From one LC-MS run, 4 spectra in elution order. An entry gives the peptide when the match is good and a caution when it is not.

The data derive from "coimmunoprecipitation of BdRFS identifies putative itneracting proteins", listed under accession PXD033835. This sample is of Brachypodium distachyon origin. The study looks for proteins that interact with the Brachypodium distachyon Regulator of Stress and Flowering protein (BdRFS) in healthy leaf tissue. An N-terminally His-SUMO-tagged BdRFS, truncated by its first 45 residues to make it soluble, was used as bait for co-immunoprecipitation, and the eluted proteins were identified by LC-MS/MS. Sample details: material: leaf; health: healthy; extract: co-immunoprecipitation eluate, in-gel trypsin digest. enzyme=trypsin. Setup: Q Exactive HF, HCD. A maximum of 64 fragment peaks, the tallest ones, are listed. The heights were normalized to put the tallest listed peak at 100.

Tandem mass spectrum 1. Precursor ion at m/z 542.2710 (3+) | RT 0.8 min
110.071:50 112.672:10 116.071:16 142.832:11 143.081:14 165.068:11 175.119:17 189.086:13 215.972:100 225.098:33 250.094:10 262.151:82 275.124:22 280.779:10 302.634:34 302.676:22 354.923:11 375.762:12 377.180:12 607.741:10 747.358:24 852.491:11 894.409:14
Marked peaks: -
Proposed peptides: unknown

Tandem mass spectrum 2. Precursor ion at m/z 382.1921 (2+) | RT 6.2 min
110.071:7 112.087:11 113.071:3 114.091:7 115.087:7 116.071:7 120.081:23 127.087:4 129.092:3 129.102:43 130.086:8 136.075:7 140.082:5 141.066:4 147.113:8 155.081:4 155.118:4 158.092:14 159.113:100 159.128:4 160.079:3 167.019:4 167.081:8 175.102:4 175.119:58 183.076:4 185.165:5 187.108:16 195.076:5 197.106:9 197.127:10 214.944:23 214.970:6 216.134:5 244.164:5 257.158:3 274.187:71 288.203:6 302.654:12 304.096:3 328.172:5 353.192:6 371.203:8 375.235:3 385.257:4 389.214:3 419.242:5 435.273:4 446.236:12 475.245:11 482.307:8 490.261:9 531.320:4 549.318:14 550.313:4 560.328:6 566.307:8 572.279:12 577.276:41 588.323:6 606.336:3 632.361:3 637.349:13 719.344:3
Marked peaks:
112.087,immonium R-NH3
158.092,y1-NH3
159.113,a2
175.119,y1
187.108,b2
257.158,y2-NH3
274.187,y2
304.096,int MGD
371.203,y3-H2O
389.214,y3
446.236,y4
577.276,y5
Proposed peptides:
#1 SVMGDVR, probability 0.85

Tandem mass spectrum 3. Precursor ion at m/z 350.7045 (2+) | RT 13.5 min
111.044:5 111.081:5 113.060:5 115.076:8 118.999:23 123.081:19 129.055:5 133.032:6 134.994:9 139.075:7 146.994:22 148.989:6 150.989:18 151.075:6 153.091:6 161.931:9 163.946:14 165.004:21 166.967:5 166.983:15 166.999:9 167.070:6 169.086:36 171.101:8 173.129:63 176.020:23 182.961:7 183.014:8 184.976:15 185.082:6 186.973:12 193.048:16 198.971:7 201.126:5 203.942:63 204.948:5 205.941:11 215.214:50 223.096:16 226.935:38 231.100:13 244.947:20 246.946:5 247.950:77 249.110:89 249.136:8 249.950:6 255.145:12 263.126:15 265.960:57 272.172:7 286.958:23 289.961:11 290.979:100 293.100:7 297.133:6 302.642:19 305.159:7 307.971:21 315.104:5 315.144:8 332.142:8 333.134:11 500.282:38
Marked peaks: -
Proposed peptides: no peptide assigned

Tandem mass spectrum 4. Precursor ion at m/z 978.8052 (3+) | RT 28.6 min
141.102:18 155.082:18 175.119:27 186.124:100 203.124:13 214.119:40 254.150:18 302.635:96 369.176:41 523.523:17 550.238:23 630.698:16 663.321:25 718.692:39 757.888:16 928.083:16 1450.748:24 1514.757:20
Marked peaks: -
Proposed peptides: unassigned